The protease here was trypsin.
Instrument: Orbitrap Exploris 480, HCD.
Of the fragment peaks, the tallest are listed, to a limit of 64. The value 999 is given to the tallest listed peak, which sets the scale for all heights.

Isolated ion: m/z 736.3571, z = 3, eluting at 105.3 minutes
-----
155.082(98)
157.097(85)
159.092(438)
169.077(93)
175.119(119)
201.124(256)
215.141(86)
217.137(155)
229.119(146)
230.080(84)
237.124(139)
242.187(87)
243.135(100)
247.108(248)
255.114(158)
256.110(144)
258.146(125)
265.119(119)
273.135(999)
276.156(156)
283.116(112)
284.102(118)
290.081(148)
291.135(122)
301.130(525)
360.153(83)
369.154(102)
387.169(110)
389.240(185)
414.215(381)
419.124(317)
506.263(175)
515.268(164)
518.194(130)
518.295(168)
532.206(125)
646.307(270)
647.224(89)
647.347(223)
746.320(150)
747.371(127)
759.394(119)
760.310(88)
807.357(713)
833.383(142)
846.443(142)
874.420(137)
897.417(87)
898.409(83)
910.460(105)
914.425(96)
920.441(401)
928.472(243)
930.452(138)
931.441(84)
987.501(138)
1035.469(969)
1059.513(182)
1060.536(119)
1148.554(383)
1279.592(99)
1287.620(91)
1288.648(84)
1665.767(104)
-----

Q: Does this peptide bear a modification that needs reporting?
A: Yes, the peptide carries carbamidomethylation on C13.

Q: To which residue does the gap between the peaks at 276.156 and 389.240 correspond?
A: The step is 113.084; leucine or isoleucine (L/I) has residue mass 113.084 and matches it.

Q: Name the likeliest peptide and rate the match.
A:
1. NWIKPGMTMIDIC(+57.02)EELEK	99%

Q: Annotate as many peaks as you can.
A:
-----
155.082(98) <int. PG>
157.097(85) <none>
159.092(438) <imm(W)>
169.077(93) <none>
175.119(119) <none>
201.124(256) <int. ID-CO>
215.141(86) <int. EL-CO>
217.137(155) <none>
229.119(146) <int. ID>
230.080(84) <none>
237.124(139) <none>
242.187(87) <int. IK>
243.135(100) <int. EL>
247.108(248) <none>
255.114(158) <none>
256.110(144) <none>
258.146(125) <y2-H2O+>
265.119(119) <none>
273.135(999) <a2+>
276.156(156) <y2+>
283.116(112) <none>
284.102(118) <b2-NH3+>
290.081(148) <int. C(+57.02)E>
291.135(122) <none>
301.130(525) <b2+>
360.153(83) <none>
369.154(102) <none>
387.169(110) <int. PGMT>
389.240(185) <y3+>
414.215(381) <b3+>
419.124(317) <int. C(+57.02)EE>
506.263(175) <none>
515.268(164) <none>
518.194(130) <int. DIC(+57.02)E>
518.295(168) <none>
532.206(125) <int. IC(+57.02)EE>
646.307(270) <none>
647.224(89) <none>
647.347(223) <none>
746.320(150) <none>
747.371(127) <none>
759.394(119) <none>
760.310(88) <none>
807.357(713) <y6+>
833.383(142) <y14++>
846.443(142) <none>
874.420(137) <none>
897.417(87) <none>
898.409(83) <none>
910.460(105) <b8-H2O+>
914.425(96) <none>
920.441(401) <y7+>
928.472(243) <b8+>
930.452(138) <none>
931.441(84) <none>
987.501(138) <none>
1035.469(969) <y8+>
1059.513(182) <b9+>
1060.536(119) <none>
1148.554(383) <y9+>
1279.592(99) <y10+>
1287.620(91) <b11+>
1288.648(84) <none>
1665.767(104) <y14+>
-----

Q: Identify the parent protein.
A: Methionine aminopeptidase 2 (A0A8R2AKR1), residues 174 to 191.

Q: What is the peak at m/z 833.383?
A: You are looking at y14++ at m/z 833.383, which corresponds to the last 14 residues (PGMTMIDICEELEK), charge 2+.